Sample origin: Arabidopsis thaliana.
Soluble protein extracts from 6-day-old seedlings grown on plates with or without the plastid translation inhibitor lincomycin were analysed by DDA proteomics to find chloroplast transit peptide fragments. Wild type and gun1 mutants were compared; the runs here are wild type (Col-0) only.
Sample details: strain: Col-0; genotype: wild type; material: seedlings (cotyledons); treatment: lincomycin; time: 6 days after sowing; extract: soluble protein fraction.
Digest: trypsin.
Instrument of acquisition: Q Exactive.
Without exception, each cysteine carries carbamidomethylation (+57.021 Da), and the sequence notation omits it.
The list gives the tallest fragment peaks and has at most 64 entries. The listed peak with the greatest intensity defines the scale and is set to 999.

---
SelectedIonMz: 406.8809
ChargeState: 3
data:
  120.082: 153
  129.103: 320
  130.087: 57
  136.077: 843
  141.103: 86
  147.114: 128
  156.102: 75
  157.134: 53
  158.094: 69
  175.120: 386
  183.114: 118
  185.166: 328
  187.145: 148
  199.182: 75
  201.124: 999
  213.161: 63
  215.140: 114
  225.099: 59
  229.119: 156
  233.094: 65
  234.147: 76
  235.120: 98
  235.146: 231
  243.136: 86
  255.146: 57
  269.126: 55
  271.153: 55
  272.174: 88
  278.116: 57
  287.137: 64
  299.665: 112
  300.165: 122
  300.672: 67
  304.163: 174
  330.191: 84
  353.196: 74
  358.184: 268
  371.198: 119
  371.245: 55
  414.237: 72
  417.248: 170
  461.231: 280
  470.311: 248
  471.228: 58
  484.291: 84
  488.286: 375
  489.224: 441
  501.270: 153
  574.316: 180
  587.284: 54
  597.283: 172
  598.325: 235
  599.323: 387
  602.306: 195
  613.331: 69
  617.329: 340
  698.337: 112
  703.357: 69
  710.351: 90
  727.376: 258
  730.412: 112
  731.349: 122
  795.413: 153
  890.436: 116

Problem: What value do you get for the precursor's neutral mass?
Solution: (m/z − 1.00728) × 3 = 1217.621 Da.

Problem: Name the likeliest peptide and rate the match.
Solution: RNSMLEAIER
Match confidence: 99%

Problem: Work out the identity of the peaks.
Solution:
- 136.077: b2++
- 158.094: y1-NH3+
- 175.120: y1+
- 271.153: b2+
- 287.137: y2-NH3+
- 300.165: y5-H2O++
- 304.163: y2+
- 330.191: a3+
- 358.184: b3+
- 417.248: y3+
- 461.231: a4+
- 488.286: y4+
- 489.224: b4+
- 574.316: a5+
- 599.323: y5-H2O+
- 602.306: b5+
- 617.329: y5+
- 703.357: a6+
- 730.412: y6+
- 731.349: b6+

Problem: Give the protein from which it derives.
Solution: TSA1-like protein (NAI2, Q9LSB4), residues 378 to 387 (not unique: other genes encoding it, 2).

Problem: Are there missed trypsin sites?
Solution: Missed cleavage count: 1; located after R1.

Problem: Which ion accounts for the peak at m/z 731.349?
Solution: For m/z 731.349, the assignment is b6+: the first 6 residues (RNSMLE), charge 1+.